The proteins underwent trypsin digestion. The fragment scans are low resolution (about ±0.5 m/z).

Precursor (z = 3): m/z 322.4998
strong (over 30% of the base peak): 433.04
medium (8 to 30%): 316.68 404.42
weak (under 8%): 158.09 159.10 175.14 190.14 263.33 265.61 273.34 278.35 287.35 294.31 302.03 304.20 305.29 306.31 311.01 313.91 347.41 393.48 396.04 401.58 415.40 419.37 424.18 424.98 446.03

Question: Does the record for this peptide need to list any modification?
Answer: No, nothing to report.

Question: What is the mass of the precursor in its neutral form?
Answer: Multiplying (m/z − 1.00728) by 3 gives a neutral mass of 964.478 Da.

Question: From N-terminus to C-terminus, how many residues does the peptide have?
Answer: 8 amino acid residues.

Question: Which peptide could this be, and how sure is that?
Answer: TGNYHVFK (0.99)

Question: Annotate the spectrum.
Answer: 433.04 = y(7) 2+, 316.68 = precursor-H2O 3+, 404.42 = y(6) 2+, 347.41 = y(5) 2+, 287.35 = b(5) 2+, 393.48 = y(3), 159.10 = b(2)

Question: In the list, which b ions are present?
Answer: b2 and b5.

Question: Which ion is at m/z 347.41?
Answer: The peak at m/z 347.41 belongs to y(5) 2+, i.e. the last 5 residues (YHVFK), charge 2+.

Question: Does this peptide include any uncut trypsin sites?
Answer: It has none.

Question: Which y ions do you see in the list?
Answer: y3, y5, y6 and y7.